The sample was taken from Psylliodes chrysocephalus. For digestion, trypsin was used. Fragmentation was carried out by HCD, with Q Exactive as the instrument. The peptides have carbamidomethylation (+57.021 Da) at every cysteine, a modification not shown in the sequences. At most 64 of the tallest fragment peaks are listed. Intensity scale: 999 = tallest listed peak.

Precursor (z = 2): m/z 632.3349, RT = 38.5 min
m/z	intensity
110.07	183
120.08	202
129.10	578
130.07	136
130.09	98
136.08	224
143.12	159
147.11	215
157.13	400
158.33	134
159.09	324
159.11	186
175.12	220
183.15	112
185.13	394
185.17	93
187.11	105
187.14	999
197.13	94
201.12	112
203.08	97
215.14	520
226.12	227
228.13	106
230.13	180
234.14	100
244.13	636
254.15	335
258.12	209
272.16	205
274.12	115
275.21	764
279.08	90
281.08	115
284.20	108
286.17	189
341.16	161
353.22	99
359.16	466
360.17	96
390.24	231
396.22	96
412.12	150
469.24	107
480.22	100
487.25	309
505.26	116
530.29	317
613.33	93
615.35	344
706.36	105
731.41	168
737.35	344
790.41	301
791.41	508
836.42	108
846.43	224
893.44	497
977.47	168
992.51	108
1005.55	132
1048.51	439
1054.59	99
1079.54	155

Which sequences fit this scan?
{"ALSVGVGTVMDSK": "99%"}

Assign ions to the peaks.
y1-18 (129.10) | y1-17 (130.09) | y1 (147.11) | a2 (157.13) | b2 (185.13) | SVG-18 internal (226.12) | y2 (234.14) | SVG internal (244.13) | b3-18 (254.15) | b3 (272.16) | b4-18 (353.22) | y7-18^2 (360.17) | y4 (480.22) | y7 (737.35) | y8 (836.42) | y9 (893.44) | y10 (992.51) | y11 (1079.54)